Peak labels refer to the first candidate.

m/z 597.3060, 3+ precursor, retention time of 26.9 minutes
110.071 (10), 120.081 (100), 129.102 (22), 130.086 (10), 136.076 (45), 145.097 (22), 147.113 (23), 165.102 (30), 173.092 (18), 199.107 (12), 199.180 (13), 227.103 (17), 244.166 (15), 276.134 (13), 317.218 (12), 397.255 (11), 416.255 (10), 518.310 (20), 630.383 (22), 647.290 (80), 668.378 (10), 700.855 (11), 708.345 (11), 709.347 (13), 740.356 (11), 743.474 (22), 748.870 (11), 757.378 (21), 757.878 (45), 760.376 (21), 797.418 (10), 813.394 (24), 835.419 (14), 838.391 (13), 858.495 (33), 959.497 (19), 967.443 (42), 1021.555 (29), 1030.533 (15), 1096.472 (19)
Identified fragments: 110.071: Imm-H; 120.081: Imm-F; 129.102: y1-H2O; 130.086: y1-NH3; 136.076: Imm-Y; 147.113: y1; 397.255: y3; 647.290: b5; 760.376: b6; 813.394: b7-H2O; 959.497: y8; 1030.533: y9
Peptide candidates:
1) NRFNDIAGDYNIHIK | 90%
Monoisotopic mass: 1788.8907 Da | Precursor mass error: +3.0 ppm | Neutral mass: 1788.896 Da

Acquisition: Species listed for the study: Cellulophaga lytica and Pseudosulfitobacter pseudonitzschiae. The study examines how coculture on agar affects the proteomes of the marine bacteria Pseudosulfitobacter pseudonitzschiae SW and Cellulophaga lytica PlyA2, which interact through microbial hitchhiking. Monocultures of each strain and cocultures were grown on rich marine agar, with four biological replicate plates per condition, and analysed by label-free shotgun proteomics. The peptides come from proteins digested with trypsin. Fragmentation was carried out by HCD, with Orbitrap Exploris 480 as the instrument.